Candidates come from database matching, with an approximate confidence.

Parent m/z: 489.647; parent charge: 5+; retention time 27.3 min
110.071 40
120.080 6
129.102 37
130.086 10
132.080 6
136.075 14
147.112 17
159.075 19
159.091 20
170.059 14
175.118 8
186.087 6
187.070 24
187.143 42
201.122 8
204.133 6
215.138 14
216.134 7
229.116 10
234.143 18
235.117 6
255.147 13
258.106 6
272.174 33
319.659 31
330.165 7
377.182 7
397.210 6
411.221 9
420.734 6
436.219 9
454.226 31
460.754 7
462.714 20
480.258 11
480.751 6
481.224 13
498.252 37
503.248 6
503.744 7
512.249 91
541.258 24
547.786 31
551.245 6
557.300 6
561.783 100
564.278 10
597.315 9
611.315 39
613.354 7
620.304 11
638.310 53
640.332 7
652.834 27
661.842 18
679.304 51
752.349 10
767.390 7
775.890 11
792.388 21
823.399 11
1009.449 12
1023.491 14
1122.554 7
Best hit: SDKHRNEGVVVTIDAANPSGYSK - 0.99
Chemical formula: C103H166N32O37; Precursor neutral mass: 2443.199 Da; Order not shown by the fragments: S1-G8
Peak assignments: 561.783 (b10^2+); 512.249 (b9^2+); 638.310 (y6); 187.143 (int(TI-CO)); 110.071 (imm. H); 611.315 (b11^2+); 129.102 (y1-H2O); 454.226 (y4); 319.659 (y6^2+); 652.834 (b12-H2O^2+); 187.070 (int(EG)); 541.258 (y5); 462.714 (b8^2+); 159.075 (int(EG-CO)); 661.842 (b12^2+); 234.143 (y2); 147.112 (y1); 1023.491 (b9); 215.138 (int(TI)); 136.075 (imm. Y); 1009.449 (y10); 775.890 (b14^2+); 620.304 (y6-H2O); 823.399 (y8); 130.086 (y1-NH3); 752.349 (y7); 229.116 (int(ID)); 436.219 (y4-H2O); 201.122 (int(VT)); 767.390 (b14-NH3^2+); 1122.554 (b10); 330.165 (int(TID)); 216.134 (y2-H2O); 503.248 (b9-H2O^2+); 258.106 (int(DAA)); 397.210 (y3); 186.087 (int(AN))

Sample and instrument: Proteolysis: trypsin. Instrument and fragmentation method: Orbitrap Exploris 480, HCD.